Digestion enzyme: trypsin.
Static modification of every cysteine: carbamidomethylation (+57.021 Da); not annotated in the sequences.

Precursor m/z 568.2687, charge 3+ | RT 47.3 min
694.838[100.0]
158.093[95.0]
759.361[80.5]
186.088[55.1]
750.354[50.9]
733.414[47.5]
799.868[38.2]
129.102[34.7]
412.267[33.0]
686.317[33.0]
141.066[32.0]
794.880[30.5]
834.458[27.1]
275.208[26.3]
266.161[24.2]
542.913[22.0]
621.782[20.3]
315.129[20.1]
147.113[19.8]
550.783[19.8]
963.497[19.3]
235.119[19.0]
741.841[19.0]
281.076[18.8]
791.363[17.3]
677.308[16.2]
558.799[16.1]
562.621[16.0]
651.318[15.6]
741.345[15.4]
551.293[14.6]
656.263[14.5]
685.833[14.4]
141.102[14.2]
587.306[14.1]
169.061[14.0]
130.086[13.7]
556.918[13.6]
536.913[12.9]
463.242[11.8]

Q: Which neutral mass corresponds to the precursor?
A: The neutral mass is 1701.784 Da, from (m/z − 1.00728) × 3.

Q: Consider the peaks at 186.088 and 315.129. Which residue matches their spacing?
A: A residue mass of 129.043, that of glutamate (E), matches the observed gap of 129.041.

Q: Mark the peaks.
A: 147.113 -> y1 +K | 275.208 -> y2 +K | 412.267 -> y3 +H | 733.414 -> y6 +PSH | 834.458 -> y7 +T | 963.497 -> y8 +E | 550.783 -> y9 2+ +H | 651.318 -> y11 2+ +SN | 694.838 -> y12 2+ +S | 759.361 -> y13 2+ +E | 794.880 -> y14 2+ +A | 186.088 -> b2 +NA | 315.129 -> b3 +E | 129.102 -> y1-H2O | 130.086 -> y1-NH3 | 685.833 -> y12-H2O 2+ | 686.317 -> y12-NH3 2+ | 750.354 -> y13-H2O 2+ | 169.061 -> b2-NH3 | 158.093 -> a2 | 266.161 -> internal-HK | 587.306 -> internal-PSHHK

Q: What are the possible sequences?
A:
  NAESSNHETPSHHKK	0.99

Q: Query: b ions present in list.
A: b2 and b3.

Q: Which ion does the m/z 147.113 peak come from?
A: mz=147.113; ion=y1; description=the last residue (K), charge 1+

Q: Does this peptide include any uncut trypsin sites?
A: Yes; the enzyme missed 1, after K14.

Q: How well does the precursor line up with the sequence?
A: Error in ppm: +1.4 (calculated m/z 568.2679).